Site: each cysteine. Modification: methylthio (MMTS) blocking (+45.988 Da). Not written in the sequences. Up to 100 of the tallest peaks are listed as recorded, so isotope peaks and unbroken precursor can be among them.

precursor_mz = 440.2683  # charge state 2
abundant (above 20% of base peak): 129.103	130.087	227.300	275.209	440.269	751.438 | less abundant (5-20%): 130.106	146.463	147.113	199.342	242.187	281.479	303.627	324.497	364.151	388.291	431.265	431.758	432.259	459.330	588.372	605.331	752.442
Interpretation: KYEALKK
Estimated confidence: near certain
Other contenders: none in contention
PTMs: none; Elemental formula: C41H70N10O11; Calculated monoisotopic mass: 878.5226 Da; Precursor error: -0.6 ppm; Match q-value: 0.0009; Observed mass: 878.522 Da
Identified fragments: y1-H2O 129.103, y1-NH3 130.087, y1-H2O M+1 130.106, y1 147.113, int(LK) 242.187, y2 275.209, int(YEA) 364.151, y3 388.291, precursor-H2O++ 431.265, precursor-NH3++ 431.758, precursor-NH3++ M+1 432.259, precursor++ 440.269, y4 459.330, y5 588.372, b5 605.331, y6 751.438, y6 M+1 752.442

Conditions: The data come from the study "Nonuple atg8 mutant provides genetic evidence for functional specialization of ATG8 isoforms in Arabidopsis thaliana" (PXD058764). The sample was prepared from Arabidopsis thaliana. Sample details: strain: Col-0; material: seedlings, 7-day-old; extract: streptavidin pull-down of biotinylated proteins, on-bead trypsin digest. Proteolysis was carried out with trypsin. Fragmentation: HCD; instrument: Orbitrap Exploris 480.